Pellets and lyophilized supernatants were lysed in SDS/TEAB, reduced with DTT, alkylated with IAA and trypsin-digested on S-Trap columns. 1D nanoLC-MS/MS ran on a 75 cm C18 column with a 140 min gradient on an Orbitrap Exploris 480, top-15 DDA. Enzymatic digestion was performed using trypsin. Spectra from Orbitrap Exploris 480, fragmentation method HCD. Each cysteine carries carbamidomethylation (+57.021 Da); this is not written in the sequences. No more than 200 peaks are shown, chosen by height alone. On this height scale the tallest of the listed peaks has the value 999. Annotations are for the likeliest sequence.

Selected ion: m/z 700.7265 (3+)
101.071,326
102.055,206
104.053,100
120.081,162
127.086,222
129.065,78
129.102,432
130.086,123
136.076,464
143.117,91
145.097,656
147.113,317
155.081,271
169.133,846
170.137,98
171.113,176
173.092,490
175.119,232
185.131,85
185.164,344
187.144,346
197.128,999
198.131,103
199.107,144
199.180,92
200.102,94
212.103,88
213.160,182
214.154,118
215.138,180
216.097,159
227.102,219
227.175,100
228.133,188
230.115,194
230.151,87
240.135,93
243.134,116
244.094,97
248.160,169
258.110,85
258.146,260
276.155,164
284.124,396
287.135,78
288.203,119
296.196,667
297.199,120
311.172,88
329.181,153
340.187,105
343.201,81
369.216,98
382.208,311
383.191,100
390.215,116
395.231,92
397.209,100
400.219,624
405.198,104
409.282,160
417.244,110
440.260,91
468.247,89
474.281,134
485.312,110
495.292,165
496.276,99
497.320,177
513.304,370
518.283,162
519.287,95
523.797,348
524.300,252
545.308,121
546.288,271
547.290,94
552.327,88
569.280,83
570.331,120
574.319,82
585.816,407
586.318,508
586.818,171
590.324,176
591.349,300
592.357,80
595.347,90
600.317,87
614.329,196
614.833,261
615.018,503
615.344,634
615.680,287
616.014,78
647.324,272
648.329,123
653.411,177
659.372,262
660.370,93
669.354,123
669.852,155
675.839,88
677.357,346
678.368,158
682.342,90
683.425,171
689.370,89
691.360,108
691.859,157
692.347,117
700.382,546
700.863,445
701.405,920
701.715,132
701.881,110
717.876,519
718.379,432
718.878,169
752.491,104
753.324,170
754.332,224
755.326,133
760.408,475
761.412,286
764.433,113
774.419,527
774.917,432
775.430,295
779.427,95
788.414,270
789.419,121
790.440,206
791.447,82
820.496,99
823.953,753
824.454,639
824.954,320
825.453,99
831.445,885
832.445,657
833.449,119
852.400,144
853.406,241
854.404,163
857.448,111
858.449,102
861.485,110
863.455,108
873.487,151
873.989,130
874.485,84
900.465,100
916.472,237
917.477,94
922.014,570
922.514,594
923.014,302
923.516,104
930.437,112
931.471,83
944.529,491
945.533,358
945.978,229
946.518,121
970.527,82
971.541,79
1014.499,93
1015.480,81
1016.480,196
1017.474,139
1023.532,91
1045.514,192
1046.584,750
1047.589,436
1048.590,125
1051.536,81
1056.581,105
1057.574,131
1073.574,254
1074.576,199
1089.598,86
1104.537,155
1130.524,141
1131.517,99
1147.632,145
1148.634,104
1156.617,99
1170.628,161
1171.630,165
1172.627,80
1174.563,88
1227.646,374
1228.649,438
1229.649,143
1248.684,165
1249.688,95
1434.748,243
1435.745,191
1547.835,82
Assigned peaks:
- 823.953: y15++
- 1046.584: y9
- 824.454: y15++ isotope
- 922.514: y17++ isotope
- 922.014: y17++
- 774.419: y14++
- 717.876: y13++
- 1047.589: y9 isotope
- 129.102: y1-H2O
- 718.379: y13++ isotope
- 774.917: y14++ isotope
- 523.797: y9++
- 824.954: y15++ 2nd isotope
- 147.113: y1
- 923.014: y17++ 2nd isotope
- 591.349: y5
- 258.146: b3
- 524.300: y9++ isotope
- 1434.748: y13
- 102.055: imm E
- 1435.745: y13 isotope
- 248.160: y2
- 718.878: y13++ 2nd isotope
- 1248.684: y11
- 120.081: imm F
- 873.487: y16++
- 1147.632: y10
- 873.989: y16++ isotope
- 1048.590: y9 2nd isotope
- 130.086: y1-NH3
- 1148.634: y10 isotope
- 923.516: y17++ 3rd isotope
- 825.453: y15++ 3rd isotope
- 820.496: y7
- 1249.688: y11 isotope
- 240.135: b3-H2O
- 395.231: y3
- 689.370: y12++
- 230.151: a3
- 874.485: y16++ 2nd isotope
- 1547.835: y14
- 574.319: y10++
- 592.357: y5 isotope
Suggested sequence: SGIPVVIGETTPETKPVFTK 99%
PTMs: none | Calculated monoisotopic mass: 2099.1514 Da | Error: +3.0 ppm | Intensity explained: 26% | Bond coverage: 14 of 19 | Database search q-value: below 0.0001
Likely interfering peptide: TAGPELALELEEK, charge 2, m/z 700.37; its peaks: b2 173.092, b3 230.115, y2 276.155, y3 405.198, y4 518.283, y5 647.324, y6 760.408, y7 831.445, y8 944.529, y9 1073.574, y10 1170.628, y11 1227.646